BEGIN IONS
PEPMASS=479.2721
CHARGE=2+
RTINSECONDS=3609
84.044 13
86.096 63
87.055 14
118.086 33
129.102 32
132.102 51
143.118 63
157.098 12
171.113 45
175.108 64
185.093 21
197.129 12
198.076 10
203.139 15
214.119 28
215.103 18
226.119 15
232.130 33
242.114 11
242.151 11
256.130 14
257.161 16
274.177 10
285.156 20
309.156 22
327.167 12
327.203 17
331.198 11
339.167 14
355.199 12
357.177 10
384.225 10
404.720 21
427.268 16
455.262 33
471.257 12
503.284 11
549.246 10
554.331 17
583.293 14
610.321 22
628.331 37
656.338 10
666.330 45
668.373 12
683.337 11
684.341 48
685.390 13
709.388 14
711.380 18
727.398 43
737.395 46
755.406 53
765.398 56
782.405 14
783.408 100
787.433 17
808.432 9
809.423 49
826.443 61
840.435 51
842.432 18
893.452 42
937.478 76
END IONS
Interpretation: AVAGGVVNSAL
Confidence in the match: confident, 99%
Elemental formula: C41H72N12O14 | Calculated monoisotopic mass: 956.5291 Da | Intensity explained: 37% | Backbone bonds with an ion: 7 of 10 | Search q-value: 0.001 | Precursor neutral mass: 956.530 Da
Labelled peaks: 86.096 immonium L/I, 87.055 immonium N, 132.102 y1, 143.118 a2, 171.113 b2, 203.139 y2, 214.119 GGV internal, 242.151 b3, 285.156 VAGG internal, 427.268 a6, 455.262 b6, 503.284 y5, 554.331 b7, 668.373 b8, 737.395 b9-H2O, 755.406 b9, 787.433 y9, 808.432 b10-H2O, 809.423 b10-NH3, 826.443 b10
Probably co-isolated: QLDPQTVGV, charge 2, m/z 478.76; its peaks: 118.086 y1, 175.108 y2, 274.177 y3, 357.177 b3, 683.337 b6, 782.405 b7

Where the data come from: Sampled organism(s): Homo sapiens. Undigested sample; no protease applied. Instrument | Orbitrap Fusion.